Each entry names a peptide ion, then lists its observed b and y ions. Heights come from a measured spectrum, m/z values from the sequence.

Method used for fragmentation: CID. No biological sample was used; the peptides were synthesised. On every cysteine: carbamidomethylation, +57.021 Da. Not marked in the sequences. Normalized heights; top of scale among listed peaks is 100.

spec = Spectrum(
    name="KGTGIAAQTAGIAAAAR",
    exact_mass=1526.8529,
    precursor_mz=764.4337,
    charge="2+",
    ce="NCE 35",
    peak_list=[(246.1561, 2, "y2"), (287.1714, 3, "b3"), (317.1932, 5, "y3"), (344.1928, 2, "b4"), (350.7086, 1, "y8^2+"), (364.2085, 1, "b8^2+"), (388.2303, 7, "y4"), (401.2325, 1, "y9^2+"), (414.7323, 1, "b9^2+"), (450.2509, 1, "b10^2+"), (457.2769, 13, "b5"), (459.2674, 22, "y5"), (465.2618, 1, "y10^2+"), (528.3140, 13, "b6"), (535.3036, 1, "b12^2+"), (536.2989, 1, "y12^2+"), (570.8222, 1, "b13^2+"), (572.3515, 6, "y6"), (599.3511, 17, "b7"), (606.3408, 1, "b14^2+"), (621.3517, 1, "y14^2+"), (629.3729, 38, "y7"), (671.8755, 2, "y15^2+"), (677.3779, 1, "b16^2+"), (700.3862, 46, "y16^2+"), (700.4100, 46, "y8"), (727.4097, 12, "b8"), (801.4577, 58, "y9"), (828.4574, 7, "b9"), (899.4945, 9, "b10"), (929.5163, 59, "y10"), (956.5160, 3, "b11"), (1000.5534, 81, "y11"), (1069.6000, 9, "b12"), (1071.5906, 100, "y12"), (1140.6372, 4, "b13"), (1184.6746, 7, "y13"), (1211.6743, 4, "b14"), (1241.6960, 12, "y14"), (1282.7114, 4, "b15"), (1342.7438, 4, "y15"), (1353.7485, 6, "b16"), (1399.7653, 13, "y16")]
)

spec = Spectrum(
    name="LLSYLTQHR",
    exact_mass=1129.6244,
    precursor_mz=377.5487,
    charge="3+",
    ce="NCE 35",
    peak_list=[(156.5926, 1, "y2^2+"), (175.1190, 1, "y1"), (220.6219, 1, "y3^2+"), (227.1754, 12, "b2"), (271.1457, 1, "y4^2+"), (312.1779, 1, "y2"), (314.2074, 1, "b3"), (327.6877, 2, "y5^2+"), (409.2194, 2, "y6^2+"), (440.2365, 1, "y3"), (452.7354, 100, "y7^2+"), (477.2708, 1, "b4"), (478.7636, 1, "b8^2+"), (509.2774, 10, "y8^2+"), (541.2841, 1, "y4"), (590.3548, 1, "b5"), (654.3682, 1, "y5"), (691.4025, 1, "b6"), (817.4315, 1, "y6"), (819.4611, 1, "b7")]
)

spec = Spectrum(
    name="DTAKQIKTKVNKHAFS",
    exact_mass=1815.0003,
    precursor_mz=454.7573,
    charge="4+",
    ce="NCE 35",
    peak_list=[(197.1079, 1, "y5^3+"), (217.0819, 6, "b2"), (231.1108, 1, "y4^2+"), (235.1223, 2, "y6^3+"), (253.1183, 7, "y2"), (262.4887, 1, "b7^3+"), (268.1451, 1, "y7^3+"), (288.1190, 1, "b3"), (310.8434, 1, "y8^3+"), (324.1554, 1, "y3"), (329.1819, 1, "b6^2+"), (338.8696, 1, "b9^3+"), (344.5259, 1, "y9^3+"), (352.1797, 2, "y6^2+"), (371.8924, 1, "b10^3+"), (387.2242, 2, "y10^3+"), (393.2294, 10, "b7^2+"), (401.7140, 3, "y7^2+"), (409.9067, 1, "b11^3+"), (416.2140, 2, "b4"), (424.9189, 10, "y11^3+"), (443.7533, 6, "b8^2+"), (461.2143, 4, "y4"), (465.7614, 2, "y8^2+"), (467.6051, 1, "y12^3+"), (498.2913, 6, "b13^3+"), (507.8008, 5, "b9^2+"), (510.3035, 17, "y13^3+"), (516.2853, 21, "y9^2+"), (521.9704, 27, "b14^3+"), (533.9825, 100, "y14^3+"), (544.2725, 3, "b5"), (557.3350, 2, "b10^2+"), (567.6650, 5, "y15^3+"), (570.9932, 76, "b15^3+"), (580.3328, 7, "y10^2+"), (589.3093, 1, "y5"), (614.3564, 1, "b11^2+"), (636.8748, 3, "y11^2+"), (657.3566, 2, "b6"), (678.4039, 3, "b12^2+"), (700.9041, 6, "y12^2+"), (703.3522, 2, "y6"), (764.9515, 1, "y13^2+"), (782.4519, 1, "b14^2+"), (785.4516, 1, "b7"), (800.4701, 1, "y14^2+"), (802.4206, 1, "y7"), (886.4993, 1, "b8"), (930.5156, 1, "y8"), (1014.5942, 1, "b9"), (1031.5632, 1, "y9")]
)

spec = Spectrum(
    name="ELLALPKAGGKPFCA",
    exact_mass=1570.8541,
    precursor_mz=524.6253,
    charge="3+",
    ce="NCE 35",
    peak_list=[(243.1339, 3, "b2"), (250.0856, 1, "y2"), (340.1653, 1, "y6^2+"), (356.2180, 1, "b3"), (368.6760, 2, "y7^2+"), (383.2471, 1, "b7^2+"), (397.1540, 1, "y3"), (404.1945, 1, "y8^2+"), (427.2551, 1, "b4"), (447.2764, 1, "b9^2+"), (468.2420, 2, "y9^2+"), (475.7871, 1, "b10^2+"), (494.2068, 11, "y4"), (516.7684, 100, "y10^2+"), (540.3392, 1, "b5"), (573.3104, 98, "y11^2+"), (608.8290, 57, "y12^2+"), (622.3018, 1, "y5"), (637.3920, 1, "b6"), (661.8952, 1, "b13^2+"), (665.3710, 26, "y13^2+"), (679.3232, 1, "y6"), (736.3447, 4, "y7"), (741.9105, 1, "b14^2+"), (765.4869, 1, "b7"), (807.3818, 1, "y8"), (836.5240, 1, "b8"), (893.5455, 1, "b9"), (935.4767, 1, "y9"), (950.5670, 1, "b10")]
)

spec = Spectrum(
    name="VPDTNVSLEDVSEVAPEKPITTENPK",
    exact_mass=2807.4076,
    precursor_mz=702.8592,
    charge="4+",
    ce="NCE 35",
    peak_list=[(244.1292, 1, "y4^2+"), (244.1656, 1, "y2"), (312.1554, 1, "b3"), (343.1976, 1, "y9^3+"), (345.1768, 1, "y6^2+"), (358.2085, 6, "y3"), (386.2118, 1, "y10^3+"), (401.7189, 1, "y7^2+"), (413.2031, 4, "b4"), (418.5627, 1, "y11^3+"), (442.2418, 1, "y12^3+"), (450.2453, 2, "y8^2+"), (475.2646, 1, "y13^3+"), (487.2511, 2, "y4"), (514.2928, 6, "y9^2+"), (527.2460, 3, "b5"), (547.2894, 4, "y15^3+"), (578.8140, 1, "y10^2+"), (580.3123, 1, "y16^3+"), (588.2988, 3, "y5"), (618.6545, 45, "y17^3+"), (626.3144, 15, "b6"), (627.3405, 100, "y11^2+"), (661.6688, 4, "y18^3+"), (662.8590, 72, "y12^2+"), (689.3464, 16, "y6"), (712.3932, 25, "y13^2+"), (713.3464, 11, "b7"), (761.3969, 2, "y21^3+"), (776.9145, 21, "y14^2+"), (799.4113, 1, "y22^3+"), (802.4305, 11, "y7"), (820.4305, 46, "y15^2+"), (826.4305, 5, "b8"), (833.0938, 2, "y23^3+"), (869.9647, 3, "y16^2+"), (899.4833, 4, "y8"), (903.7870, 1, "y25^3+"), (927.4782, 6, "y17^2+"), (955.4731, 9, "b9"), (991.9995, 2, "y18^2+"), (1003.9995, 1, "b19^2+"), (1027.5782, 1, "y9"), (1048.5415, 2, "y19^2+"), (1070.5000, 14, "b10"), (1111.0653, 2, "b21^2+"), (1141.5918, 1, "y21^2+"), (1156.6208, 1, "y10"), (1161.5892, 1, "b22^2+"), (1169.5685, 5, "b11"), (1226.1105, 1, "b23^2+"), (1249.1371, 1, "y23^2+"), (1256.6005, 2, "b12"), (1385.6431, 5, "b13"), (1484.7115, 1, "b14"), (1555.7487, 1, "b15"), (1781.8440, 1, "b17")]
)

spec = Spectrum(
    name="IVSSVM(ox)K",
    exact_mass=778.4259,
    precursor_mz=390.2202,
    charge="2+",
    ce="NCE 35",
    peak_list=[(147.1128, 7, "y1"), (213.1598, 34, "b2"), (284.1440, 1, "y5^2+"), (294.1482, 1, "y2"), (300.1918, 2, "b3"), (333.6782, 1, "y6^2+"), (480.2487, 2, "y4"), (486.2922, 1, "b5"), (567.2807, 100, "y5"), (633.3276, 7, "b6"), (666.3491, 5, "y6")]
)

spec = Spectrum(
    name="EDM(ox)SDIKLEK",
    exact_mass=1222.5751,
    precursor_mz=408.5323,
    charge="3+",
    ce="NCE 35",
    peak_list=[(138.5813, 1, "y2^2+"), (147.1128, 10, "y1"), (195.1234, 1, "y3^2+"), (245.0768, 2, "b2"), (276.1554, 4, "y2"), (315.7129, 9, "y5^2+"), (373.2263, 96, "y6^2+"), (389.2395, 32, "y3"), (392.1122, 7, "b3"), (416.7424, 10, "y7^2+"), (479.1442, 1, "b4"), (490.2601, 100, "y8^2+"), (517.3344, 9, "y4"), (547.7736, 18, "y9^2+"), (594.1712, 39, "b5"), (630.4185, 4, "y5"), (707.2552, 1, "b6"), (745.4454, 1, "y6"), (832.4775, 1, "y7"), (835.3502, 1, "b7"), (948.4343, 1, "b8")]
)

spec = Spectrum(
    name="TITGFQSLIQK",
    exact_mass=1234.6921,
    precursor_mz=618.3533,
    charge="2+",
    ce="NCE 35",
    peak_list=[(215.1390, 11, "b2"), (275.1714, 6, "y2"), (316.1867, 6, "b3"), (358.7187, 1, "y6^2+"), (373.2082, 2, "b4"), (388.2554, 15, "y3"), (432.2529, 2, "y7^2+"), (460.7636, 1, "y8^2+"), (501.3395, 8, "y4"), (511.2875, 100, "y9^2+"), (520.2766, 5, "b5"), (567.8295, 2, "y10^2+"), (588.3715, 19, "y5"), (648.3351, 5, "b6"), (716.4301, 18, "y6"), (735.3672, 3, "b7"), (848.4512, 5, "b8"), (863.4985, 11, "y7"), (920.5200, 24, "y8"), (961.5353, 6, "b9"), (1021.5677, 91, "y9"), (1089.5939, 10, "b10"), (1134.6517, 1, "y10")]
)

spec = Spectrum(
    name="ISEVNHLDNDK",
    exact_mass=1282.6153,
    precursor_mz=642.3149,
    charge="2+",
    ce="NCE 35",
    peak_list=[(201.1234, 4, "b2"), (262.1397, 4, "y2"), (302.6505, 1, "y5^2+"), (330.1660, 8, "b3"), (371.1799, 2, "y6^2+"), (376.1827, 28, "y3"), (397.2138, 1, "b7^2+"), (428.2014, 6, "y7^2+"), (429.2344, 5, "b4"), (477.7356, 12, "y8^2+"), (491.2096, 25, "y4"), (511.7487, 1, "b9^2+"), (542.2569, 36, "y9^2+"), (543.2773, 3, "b5"), (569.2622, 4, "b10^2+"), (585.7729, 100, "y10^2+"), (604.2937, 28, "y5"), (680.3362, 15, "b6"), (741.3526, 30, "y6"), (793.4203, 18, "b7"), (855.3955, 52, "y7"), (908.4472, 29, "b8"), (954.4639, 21, "y8"), (1022.4902, 6, "b9"), (1083.5065, 11, "y9"), (1137.5171, 18, "b10"), (1170.5386, 6, "y10")]
)

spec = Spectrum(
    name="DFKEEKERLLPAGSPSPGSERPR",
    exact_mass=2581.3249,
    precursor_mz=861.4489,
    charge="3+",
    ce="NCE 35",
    peak_list=[(263.1026, 1, "b2"), (272.1717, 18, "y2"), (279.1613, 1, "y4^2+"), (325.1450, 1, "b5^2+"), (351.1881, 4, "y6^2+"), (389.1925, 1, "b6^2+"), (391.1976, 14, "b3"), (399.7145, 46, "y7^2+"), (428.2728, 28, "y3"), (443.2305, 7, "y8^2+"), (453.7138, 3, "b7^2+"), (491.7569, 50, "y9^2+"), (520.2402, 16, "b4"), (531.7643, 5, "b8^2+"), (535.2729, 21, "y10^2+"), (557.3154, 6, "y4"), (563.7836, 13, "y11^2+"), (588.3064, 8, "b9^2+"), (599.3022, 5, "y12^2+"), (644.8484, 82, "b10^2+"), (647.8286, 100, "y13^2+"), (649.2828, 17, "b5"), (693.3748, 13, "b11^2+"), (701.3689, 14, "y6"), (704.3706, 23, "y14^2+"), (728.8934, 26, "b12^2+"), (757.4041, 13, "b13^2+"), (760.9126, 36, "y15^2+"), (777.3777, 22, "b6"), (798.4217, 61, "y7"), (800.9201, 34, "b14^2+"), (838.9632, 79, "y16^2+"), (849.4465, 19, "b15^2+"), (885.4537, 21, "y8"), (892.9625, 23, "b16^2+"), (903.4845, 17, "y17^2+"), (906.4203, 13, "b7"), (941.4889, 7, "b17^2+"), (967.5320, 47, "y18^2+"), (982.5065, 61, "y9"), (1013.5156, 6, "b19^2+"), (1032.0532, 51, "y19^2+"), (1062.5215, 11, "b8"), (1069.5385, 26, "y10"), (1078.0370, 59, "b20^2+"), (1096.5746, 49, "y20^2+"), (1126.5599, 22, "y11"), (1156.0875, 59, "b21^2+"), (1160.6221, 13, "y21^2+"), (1175.6055, 10, "b9"), (1197.5970, 11, "y12"), (1204.6139, 22, "b22^2+"), (1288.6896, 75, "b10"), (1294.6498, 44, "y13"), (1385.7423, 2, "b11"), (1407.7339, 1, "y14"), (1456.7794, 5, "b12"), (1513.8009, 9, "b13"), (1520.8180, 1, "y15"), (1600.8330, 14, "b14"), (1676.9191, 1, "y16"), (1697.8857, 1, "b15"), (1784.9177, 4, "b16"), (1938.9919, 1, "b18")]
)

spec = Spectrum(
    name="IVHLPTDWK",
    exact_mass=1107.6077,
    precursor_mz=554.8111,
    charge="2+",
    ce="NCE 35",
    peak_list=[(213.1598, 2, "b2"), (232.1550, 1, "b4^2+"), (275.1370, 1, "y4^2+"), (323.6634, 1, "y5^2+"), (331.2052, 1, "b6^2+"), (333.1921, 45, "y2"), (350.2187, 23, "b3"), (380.2054, 1, "y6^2+"), (448.7349, 100, "y7^2+"), (463.3027, 24, "b4"), (498.2691, 9, "y8^2+"), (549.2667, 1, "y4"), (646.3195, 45, "y5"), (661.4032, 1, "b6"), (759.4036, 24, "y6"), (776.4301, 48, "b7"), (896.4625, 17, "y7"), (962.5094, 3, "b8"), (995.5309, 1, "y8")]
)